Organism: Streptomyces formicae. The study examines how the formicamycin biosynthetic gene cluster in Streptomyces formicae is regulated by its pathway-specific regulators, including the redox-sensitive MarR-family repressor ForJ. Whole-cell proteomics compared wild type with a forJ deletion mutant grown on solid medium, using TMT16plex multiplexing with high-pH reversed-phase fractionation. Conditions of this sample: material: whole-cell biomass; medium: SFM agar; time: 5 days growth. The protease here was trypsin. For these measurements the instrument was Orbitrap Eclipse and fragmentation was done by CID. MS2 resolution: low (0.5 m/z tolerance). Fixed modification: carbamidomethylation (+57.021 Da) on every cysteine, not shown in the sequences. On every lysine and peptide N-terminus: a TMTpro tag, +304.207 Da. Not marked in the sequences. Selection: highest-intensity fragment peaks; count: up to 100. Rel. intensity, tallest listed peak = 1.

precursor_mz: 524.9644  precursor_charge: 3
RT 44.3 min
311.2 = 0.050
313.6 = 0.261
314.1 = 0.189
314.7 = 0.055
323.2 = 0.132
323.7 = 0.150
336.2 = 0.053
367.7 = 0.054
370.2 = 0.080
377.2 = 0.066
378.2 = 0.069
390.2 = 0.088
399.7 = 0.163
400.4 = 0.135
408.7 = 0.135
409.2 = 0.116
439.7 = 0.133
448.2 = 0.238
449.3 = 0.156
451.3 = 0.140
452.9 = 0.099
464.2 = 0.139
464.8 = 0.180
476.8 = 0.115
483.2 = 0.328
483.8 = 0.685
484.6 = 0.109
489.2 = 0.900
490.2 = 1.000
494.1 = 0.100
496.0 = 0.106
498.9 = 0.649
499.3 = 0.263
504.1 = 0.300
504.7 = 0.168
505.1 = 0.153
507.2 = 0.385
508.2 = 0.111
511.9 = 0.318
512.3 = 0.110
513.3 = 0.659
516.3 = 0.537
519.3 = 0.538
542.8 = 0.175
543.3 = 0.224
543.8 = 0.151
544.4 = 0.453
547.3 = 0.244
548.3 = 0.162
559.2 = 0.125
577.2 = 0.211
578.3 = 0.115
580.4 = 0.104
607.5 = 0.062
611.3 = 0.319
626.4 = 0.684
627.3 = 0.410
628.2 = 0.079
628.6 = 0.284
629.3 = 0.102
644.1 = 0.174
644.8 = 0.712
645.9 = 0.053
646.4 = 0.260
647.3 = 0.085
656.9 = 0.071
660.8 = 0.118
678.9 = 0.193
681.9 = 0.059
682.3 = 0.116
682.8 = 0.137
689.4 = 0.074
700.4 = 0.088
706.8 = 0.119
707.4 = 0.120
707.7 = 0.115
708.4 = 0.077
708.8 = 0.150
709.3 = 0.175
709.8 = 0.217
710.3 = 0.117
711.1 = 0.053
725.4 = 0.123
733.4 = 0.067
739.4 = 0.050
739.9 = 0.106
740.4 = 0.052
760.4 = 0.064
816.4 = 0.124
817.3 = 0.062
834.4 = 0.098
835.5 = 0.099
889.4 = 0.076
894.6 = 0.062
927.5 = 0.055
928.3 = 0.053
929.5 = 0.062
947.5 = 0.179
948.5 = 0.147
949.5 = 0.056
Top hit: ANGVSTLHGAVSR (confidence 99%)
Precursor error: +0.6 ppm | Matched intensity: 23% | Bond coverage: 7 of 12 | Measured neutral mass: 1571.871 Da
Fragment matches: 490.2 is b2 | 489.2 is y5 | 626.4 is y6 | 313.6 is y6++ | 646.4 is b4 | 547.3 is b3 | 947.5 is b7 | 542.8 is b8++ or y11++ | 464.2 is y9++ | 629.3 is b4-NH3 | 834.4 is b6 | 647.3 is b4 isotope | 370.2 is y7++ | 733.4 is b5 | 929.5 is b7-H2O | 927.5 is y9 | 739.4 is y7